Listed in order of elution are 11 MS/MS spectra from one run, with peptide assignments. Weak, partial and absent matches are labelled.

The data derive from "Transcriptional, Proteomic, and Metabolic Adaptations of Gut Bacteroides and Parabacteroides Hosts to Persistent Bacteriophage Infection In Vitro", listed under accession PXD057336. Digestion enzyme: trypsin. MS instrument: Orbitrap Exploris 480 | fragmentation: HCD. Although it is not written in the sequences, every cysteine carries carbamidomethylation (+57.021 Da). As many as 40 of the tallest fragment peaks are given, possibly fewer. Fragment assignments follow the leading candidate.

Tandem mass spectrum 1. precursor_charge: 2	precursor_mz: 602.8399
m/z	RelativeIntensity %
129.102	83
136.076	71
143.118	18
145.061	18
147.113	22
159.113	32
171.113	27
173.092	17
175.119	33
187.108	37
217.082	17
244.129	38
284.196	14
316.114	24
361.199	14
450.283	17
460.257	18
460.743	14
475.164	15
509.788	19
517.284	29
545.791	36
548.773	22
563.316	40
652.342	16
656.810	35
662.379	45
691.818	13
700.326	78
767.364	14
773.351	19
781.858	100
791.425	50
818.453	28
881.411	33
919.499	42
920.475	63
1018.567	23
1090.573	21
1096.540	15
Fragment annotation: {"129.10": "y(1)-H2O", "920.48": "y(8)", "791.43": "y(7)", "662.38": "y(6)", "563.32": "y(5)", "545.79": "y(10)(2+)", "517.28": "y(9)(2+)", "171.11": "b(2)", "147.11": "y(1)", "1090.57": "y(10)", "143.12": "a(2)", "460.74": "y(8)(2+)", "284.20": "b(3)"}
Peptide: LGLEEVSSNKK isolated at M+1, 90%

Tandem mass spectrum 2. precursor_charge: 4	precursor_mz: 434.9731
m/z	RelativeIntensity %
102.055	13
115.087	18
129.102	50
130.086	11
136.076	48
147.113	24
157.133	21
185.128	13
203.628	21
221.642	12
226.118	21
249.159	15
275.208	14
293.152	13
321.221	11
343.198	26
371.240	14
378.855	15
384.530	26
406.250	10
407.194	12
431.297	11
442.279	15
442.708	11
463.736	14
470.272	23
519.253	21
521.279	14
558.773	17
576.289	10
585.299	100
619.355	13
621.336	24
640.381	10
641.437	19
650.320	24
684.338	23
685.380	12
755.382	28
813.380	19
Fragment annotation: {"585.30": "b(5)", "129.10": "y(1)-H2O", "136.08": "imm Y", "384.53": "y(9)(3+)", "147.11": "y(1)", "650.32": "y(5)", "470.27": "b(4)", "203.63": "y(3)(2+)", "519.25": "y(8)-NH3(2+)", "226.12": "int PQ", "813.38": "y(6)", "442.28": "a(4)", "275.21": "y(2)", "463.74": "y(7)(2+)", "521.28": "y(4)", "371.24": "a(3)", "102.06": "imm E", "293.15": "b(5)(2+)", "407.19": "y(6)(2+)", "130.09": "y(1)-NH3", "576.29": "y(9)(2+)", "406.25": "y(3)"}
Peptide: LREADPQLYEDMKK isolated at M+1, 99%

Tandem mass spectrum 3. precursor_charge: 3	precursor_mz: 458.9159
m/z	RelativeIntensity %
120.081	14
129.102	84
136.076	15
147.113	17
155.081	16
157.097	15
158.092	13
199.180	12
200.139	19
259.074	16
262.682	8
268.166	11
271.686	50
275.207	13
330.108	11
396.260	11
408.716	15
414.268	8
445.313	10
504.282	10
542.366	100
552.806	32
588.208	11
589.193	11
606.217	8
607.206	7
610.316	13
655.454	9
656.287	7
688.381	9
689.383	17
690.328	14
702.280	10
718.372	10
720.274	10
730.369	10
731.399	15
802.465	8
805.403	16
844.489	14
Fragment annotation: {"542.37": "y(5)", "129.10": "y(1)-H2O", "271.69": "y(5)(2+)", "147.11": "y(1)", "259.07": "b(2)-H2O", "275.21": "y(2)", "268.17": "int IPG", "589.19": "b(6)-H2O", "330.11": "b(3)-H2O", "396.26": "int PGIK", "702.28": "b(7)-H2O", "445.31": "y(4)", "655.45": "y(6)", "656.29": "b(7)-CH4SO", "607.21": "b(6)"}
Peptide: EM(+15.99)ASN(+0.98)GLIPGIKK, 80%

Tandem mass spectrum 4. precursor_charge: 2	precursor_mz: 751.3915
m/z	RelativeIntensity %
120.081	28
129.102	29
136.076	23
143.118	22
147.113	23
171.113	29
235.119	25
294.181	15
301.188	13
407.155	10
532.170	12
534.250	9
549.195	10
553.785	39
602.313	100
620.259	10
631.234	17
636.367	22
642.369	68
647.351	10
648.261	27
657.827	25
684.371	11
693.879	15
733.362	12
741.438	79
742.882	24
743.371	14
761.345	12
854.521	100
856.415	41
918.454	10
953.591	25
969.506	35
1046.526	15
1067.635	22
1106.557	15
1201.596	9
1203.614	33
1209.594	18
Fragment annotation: {"854.52": "y(8)", "741.44": "y(7)", "642.37": "y(6)", "129.10": "y(1)-H2O", "120.08": "imm F", "648.26": "b(6)", "953.59": "y(9)", "742.88": "prec-NH3(2+)", "147.11": "y(1)", "1067.64": "y(10)", "636.37": "y(12)(2+)", "631.23": "b(6)-NH3", "693.88": "y(13)(2+)", "301.19": "y(3)", "532.17": "b(5)-NH3", "761.35": "b(7)", "549.20": "b(5)", "1201.60": "b(11)"}
Peptide: DN(+0.98)GFNVIVGQRPGK, 99%
Precursor error: -0.0 ppm | Protein match: Ketol-acid reductoisomerase (ilvC, A0A412YDC4)

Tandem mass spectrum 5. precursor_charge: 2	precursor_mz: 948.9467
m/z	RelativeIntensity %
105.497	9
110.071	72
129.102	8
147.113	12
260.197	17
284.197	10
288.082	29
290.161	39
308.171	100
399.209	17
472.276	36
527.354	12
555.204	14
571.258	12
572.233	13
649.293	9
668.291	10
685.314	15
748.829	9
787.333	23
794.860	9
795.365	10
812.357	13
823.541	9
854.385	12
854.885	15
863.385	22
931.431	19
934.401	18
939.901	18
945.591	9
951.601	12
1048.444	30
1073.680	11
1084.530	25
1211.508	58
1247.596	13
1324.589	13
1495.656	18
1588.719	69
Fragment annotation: {"308.17": "b(3)", "110.07": "imm H", "1588.72": "y(13)", "290.16": "b(3)-H2O", "1084.53": "y(9)", "863.39": "y(14)(2+)", "260.20": "y(2)", "854.89": "y(14)-NH3(2+)", "1247.60": "y(10)", "812.36": "b(7)", "147.11": "y(1)", "854.39": "y(14)-H2O(2+)", "795.37": "y(13)(2+)+i", "794.86": "y(13)(2+)", "649.29": "b(6)", "129.10": "y(1)-H2O"}
Peptide: GIHPEDYPYSFSNEIK isolated at M+1, 90%

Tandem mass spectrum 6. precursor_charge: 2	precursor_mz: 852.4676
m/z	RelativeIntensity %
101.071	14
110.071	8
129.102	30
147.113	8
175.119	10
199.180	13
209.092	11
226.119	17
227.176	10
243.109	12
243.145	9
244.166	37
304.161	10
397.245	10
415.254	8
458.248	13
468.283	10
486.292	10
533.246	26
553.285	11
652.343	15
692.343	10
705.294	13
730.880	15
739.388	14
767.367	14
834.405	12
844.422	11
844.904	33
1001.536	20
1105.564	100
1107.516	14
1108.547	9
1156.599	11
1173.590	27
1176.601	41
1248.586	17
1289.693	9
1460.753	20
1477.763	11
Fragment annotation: {"1105.56": "y(9)", "1176.60": "y(10)", "129.10": "y(1)-H2O", "652.34": "y(5)", "739.39": "y(13)(2+)", "101.07": "imm Q", "767.37": "y(6)", "199.18": "a(2)", "1477.76": "y(13)", "553.29": "y(9)(2+)", "397.25": "b(4)-H2O", "227.18": "b(2)", "1289.69": "y(11)", "415.25": "b(4)", "147.11": "y(1)"}
Peptide: LLSTLAPLQN(+0.98)GRYEK, 99%
Precursor error: -2.8 ppm

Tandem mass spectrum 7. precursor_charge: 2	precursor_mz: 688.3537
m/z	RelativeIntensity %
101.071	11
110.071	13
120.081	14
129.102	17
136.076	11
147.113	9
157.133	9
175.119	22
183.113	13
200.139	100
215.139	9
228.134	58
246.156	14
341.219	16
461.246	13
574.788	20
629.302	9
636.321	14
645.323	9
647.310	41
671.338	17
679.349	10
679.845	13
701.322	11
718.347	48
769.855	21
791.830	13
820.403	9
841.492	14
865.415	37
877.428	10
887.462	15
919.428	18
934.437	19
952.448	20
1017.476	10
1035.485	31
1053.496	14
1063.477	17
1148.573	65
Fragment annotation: {"200.14": "a(2)", "1148.57": "y(11)", "228.13": "b(2)", "718.35": "y(7)", "647.31": "y(6)", "865.42": "y(8)", "1035.49": "y(10)", "175.12": "y(1)", "574.79": "y(11)(2+)", "952.45": "y(9)", "934.44": "y(9)-H2O", "341.22": "b(3)", "246.16": "y(2)", "120.08": "imm F", "679.85": "prec-H2O(2+)+i", "461.25": "y(4)", "701.32": "y(7)-NH3", "101.07": "imm Q", "1017.48": "y(10)-H2O", "679.35": "prec-H2O(2+)", "629.30": "y(6)-H2O"}
Peptide: NLLT(-18.01)SFAGESQAR, 65%; else NLLTS(-18.01)FAGESQAR, 20%
Positional isomers that this scan does not fully resolve.

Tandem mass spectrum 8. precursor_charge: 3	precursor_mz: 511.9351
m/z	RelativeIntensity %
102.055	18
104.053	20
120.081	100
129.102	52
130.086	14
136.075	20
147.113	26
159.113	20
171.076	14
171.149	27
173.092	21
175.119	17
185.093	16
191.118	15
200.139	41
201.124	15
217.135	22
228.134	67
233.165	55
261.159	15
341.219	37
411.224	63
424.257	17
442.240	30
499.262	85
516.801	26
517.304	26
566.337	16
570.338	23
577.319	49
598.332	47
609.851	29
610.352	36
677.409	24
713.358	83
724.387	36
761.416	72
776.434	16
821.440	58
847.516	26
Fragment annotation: {"120.08": "imm F", "499.26": "b(5)", "713.36": "b(7)", "411.22": "y(7)(2+)", "821.44": "y(7)", "129.10": "y(1)-H2O", "577.32": "y(5)", "598.33": "b(6)", "724.39": "y(6)", "442.24": "b(4)", "147.11": "y(1)", "570.34": "a(6)", "102.06": "imm E", "130.09": "y(1)-NH3"}
Peptide: RLGN(+0.98)GVDPFSTIEK, 90%
Precursor error: -0.0 ppm | Protein match: Isoleucine--tRNA ligase (ileS, A0A6N2TT18)

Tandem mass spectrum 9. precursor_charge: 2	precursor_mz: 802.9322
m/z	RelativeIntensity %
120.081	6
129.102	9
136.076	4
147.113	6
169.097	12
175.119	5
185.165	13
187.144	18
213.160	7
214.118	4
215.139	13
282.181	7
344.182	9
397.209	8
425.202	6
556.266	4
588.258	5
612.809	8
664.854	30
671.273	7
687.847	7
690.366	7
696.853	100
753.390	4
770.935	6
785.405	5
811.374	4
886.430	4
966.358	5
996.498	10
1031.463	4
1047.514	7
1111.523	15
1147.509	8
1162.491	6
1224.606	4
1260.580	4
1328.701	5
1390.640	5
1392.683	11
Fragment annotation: {"696.85": "y(13)(2+)", "664.85": "y(13)-CH4SO(2+)", "187.14": "int LT-CO", "1111.52": "y(10)", "185.17": "a(2)", "215.14": "int LT", "169.10": "int PA", "996.50": "y(9)", "397.21": "int PALN(+0.98)", "612.81": "y(11)(2+)", "687.85": "y(13)-H2O(2+)", "213.16": "b(2)", "282.18": "int IPA", "1328.70": "y(13)-CH4SO", "175.12": "y(1)", "1224.61": "y(11)", "811.37": "y(7)", "753.39": "y(14)(2+)", "556.27": "y(10)(2+)"}
Peptide: VIPALN(+0.98)GKLTGM(+15.99)SMR, 50%; else VIPALN(+0.98)GKLTGMSM(+15.99)R, 50%
Positional isomers that this scan does not fully resolve.

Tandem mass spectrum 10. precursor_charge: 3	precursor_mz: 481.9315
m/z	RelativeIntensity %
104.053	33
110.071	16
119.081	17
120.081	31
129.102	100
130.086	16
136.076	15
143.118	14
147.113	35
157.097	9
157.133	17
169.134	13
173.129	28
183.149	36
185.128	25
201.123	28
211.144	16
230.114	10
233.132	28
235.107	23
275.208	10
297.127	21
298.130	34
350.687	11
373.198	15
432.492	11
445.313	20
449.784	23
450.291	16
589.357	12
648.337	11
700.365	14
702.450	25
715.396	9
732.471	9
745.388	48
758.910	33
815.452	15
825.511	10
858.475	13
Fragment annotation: {"129.10": "y(1)-H2O", "745.39": "y(7)", "147.11": "y(1)", "120.08": "imm F", "130.09": "y(1)-NH3", "373.20": "y(7)(2+)", "858.48": "y(8)", "648.34": "y(6)", "230.11": "b(2)"}
Peptide: TQDIKLPSFD(-18.01)GLK, 25%; else TQDIKLPS(-18.01)FDGLK, 10%
Positional isomers that this scan does not fully resolve.

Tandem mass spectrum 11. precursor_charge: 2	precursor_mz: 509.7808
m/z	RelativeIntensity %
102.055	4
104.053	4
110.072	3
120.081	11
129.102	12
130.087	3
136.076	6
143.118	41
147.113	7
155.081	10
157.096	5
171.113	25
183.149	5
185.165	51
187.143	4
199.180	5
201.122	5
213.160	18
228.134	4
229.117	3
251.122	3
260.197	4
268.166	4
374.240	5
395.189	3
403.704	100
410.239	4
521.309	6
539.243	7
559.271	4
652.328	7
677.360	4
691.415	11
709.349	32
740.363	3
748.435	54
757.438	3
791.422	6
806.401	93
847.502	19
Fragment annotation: {"806.40": "y(8)", "185.17": "a(2)", "709.35": "y(7)", "213.16": "b(2)", "539.24": "y(5)", "652.33": "y(6)", "410.24": "int PGIAA", "268.17": "int LPG"}
Peptide: VLPGIAAINE plus a sodium ion in place of a proton (+21.982 Da), site not determined, 40%